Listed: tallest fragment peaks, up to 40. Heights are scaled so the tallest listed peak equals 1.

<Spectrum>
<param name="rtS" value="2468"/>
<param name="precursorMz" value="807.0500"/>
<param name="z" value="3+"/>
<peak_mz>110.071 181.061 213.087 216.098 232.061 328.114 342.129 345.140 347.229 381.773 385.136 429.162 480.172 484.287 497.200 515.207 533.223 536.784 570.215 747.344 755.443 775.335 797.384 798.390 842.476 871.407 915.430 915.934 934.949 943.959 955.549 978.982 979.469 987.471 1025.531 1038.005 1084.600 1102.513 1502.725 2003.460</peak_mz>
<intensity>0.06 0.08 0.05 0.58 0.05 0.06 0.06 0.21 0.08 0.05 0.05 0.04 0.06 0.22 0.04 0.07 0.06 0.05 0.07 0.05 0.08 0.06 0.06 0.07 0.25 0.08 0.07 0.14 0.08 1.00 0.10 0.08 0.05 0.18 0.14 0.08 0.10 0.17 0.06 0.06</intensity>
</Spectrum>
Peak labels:
* 347.229 = y(3)
* 484.287 = y(4)
* 755.443 = y(7)
* 842.476 = y(8)
* 955.549 = y(9)
* 1084.600 = y(10)
* 943.959 = y(18)^2
* 987.471 = y(19)^2
* 1038.005 = y(20)^2
* 1102.513 = y(21)^2
* 216.098 = b(2)
* 345.140 = b(3)
* 533.223 = b(5)
* 934.949 = y(18)-18^2
* 328.114 = b(3)-17
* 429.162 = b(4)-17
* 515.207 = b(5)-18
* 110.071 = imm(H)
Proposed sequence: SQETSPSSNNSSEELSSALHLSK
How sure: 90%
Modifications: none | Monoisotopic mass: 2418.1147 Da | Intensity explained: 70% | Protein's organism: Homo sapiens | Stretches of unproven order: S1-Q2, P6-E13, S17-L19, L21-K23

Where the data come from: The specimen is from Homo sapiens. Fragmentation = HCD.